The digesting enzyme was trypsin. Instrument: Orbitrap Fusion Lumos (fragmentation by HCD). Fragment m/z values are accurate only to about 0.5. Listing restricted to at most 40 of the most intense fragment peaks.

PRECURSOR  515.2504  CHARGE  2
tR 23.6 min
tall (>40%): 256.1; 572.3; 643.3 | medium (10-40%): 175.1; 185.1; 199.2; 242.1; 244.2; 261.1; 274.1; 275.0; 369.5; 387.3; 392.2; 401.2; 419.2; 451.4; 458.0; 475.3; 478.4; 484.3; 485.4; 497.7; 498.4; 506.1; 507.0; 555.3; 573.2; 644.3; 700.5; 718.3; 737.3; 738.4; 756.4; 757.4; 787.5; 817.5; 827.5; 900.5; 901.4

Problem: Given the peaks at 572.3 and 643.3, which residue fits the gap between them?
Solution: Subtraction gives 71.0, which matches the residue mass of alanine (A) (71.0).

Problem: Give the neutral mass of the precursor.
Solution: 1028.486 Da, i.e. (m/z − 1.00728) × 2.

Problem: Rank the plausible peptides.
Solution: DSALAPNEGR
Assignment confidence: 99%

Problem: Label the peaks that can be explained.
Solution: 572.3 [y5], 643.3 [y6], 256.1 [b3-H2O], 573.2 [y5 iso1], 644.3 [y6 iso1], 185.1 [b2-H2O], 506.1 [prec-H2O(2+)], 756.4 [y7], 175.1 [y1 or a2], 274.1 [b3], 475.3 [y4], 387.3 [b4], 458.0 [y9(2+)], 555.3 [b6], 827.5 [y8], 757.4 [y7 iso1]

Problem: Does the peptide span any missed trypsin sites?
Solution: No, none.

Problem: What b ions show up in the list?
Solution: b3, b4 and b6.